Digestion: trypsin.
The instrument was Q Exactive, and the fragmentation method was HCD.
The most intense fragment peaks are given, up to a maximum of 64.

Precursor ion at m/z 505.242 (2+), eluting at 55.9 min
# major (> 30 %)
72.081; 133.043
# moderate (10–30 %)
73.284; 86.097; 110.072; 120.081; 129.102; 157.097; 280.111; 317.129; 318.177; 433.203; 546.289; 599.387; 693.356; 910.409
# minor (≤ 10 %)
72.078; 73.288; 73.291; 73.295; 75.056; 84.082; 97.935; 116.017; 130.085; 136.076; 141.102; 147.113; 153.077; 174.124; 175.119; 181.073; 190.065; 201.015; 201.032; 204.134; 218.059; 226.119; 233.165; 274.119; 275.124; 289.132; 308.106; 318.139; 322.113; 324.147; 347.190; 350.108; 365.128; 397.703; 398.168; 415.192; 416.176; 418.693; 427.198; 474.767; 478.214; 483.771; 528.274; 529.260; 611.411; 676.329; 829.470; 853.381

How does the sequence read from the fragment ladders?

Given a precursor m/z of 505.242 and a charge of 2+, the neutral mass equals 1008.469 Da.

y series, read from the C-terminus, starting from water plus a proton (19.018):
y1 147.113: +128.095 = K
y2 204.134: +57.021 = G
y3 318.177: +114.043 = N
y4 433.203: +115.026 = D
y5 546.289: +113.086 = L/I
y6 693.356: +147.067 = F
y7 853.381: +160.025 = C(+57.02)
y8 910.409: +57.028 = G
MH+ - last y ion: 99.07 = V

Reading from the N-terminal end, the b series starts at a proton (1.007):
b? 157.097: +156.090 = a gap consistent with R, or G + V
b? 317.129: +160.032 = C(+57.02)

The peptide in the match is VGC[+57.0215]FLDNGK, at 1008.470 Da by calculation. The steps do not tell L from I, so the letters chosen there are not shown by the ladders.

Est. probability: 0.99
Ions assigned: 147.113 is y1 | 204.134 is y2 | 318.177 is y3 | 433.203 is y4 | 546.289 is y5 | 693.356 is y6 | 853.381 is y7 | 427.198 is y7^2 | 910.409 is y8 | 157.097 is b2 | 317.129 is b3 | 130.085 is y1-NH3 | 415.192 is y4-H2O | 416.176 is y4-NH3 | 528.274 is y5-H2O | 529.260 is y5-NH3 | 676.329 is y6-NH3 | 129.102 is a2 | 289.132 is a3 | 190.065 is int. GC[+57.0215]-CO | 218.059 is int. GC[+57.0215] | 280.111 is int. C[+57.0215]F-CO | 308.106 is int. C[+57.0215]F | 365.128 is int. GC[+57.0215]F | 478.214 is int. GC[+57.0215]FL | 72.081 is immonium V | 84.082 is immonium K-NH3 | 86.097 is immonium L/I | 120.081 is immonium F | 133.043 is immonium C(cam)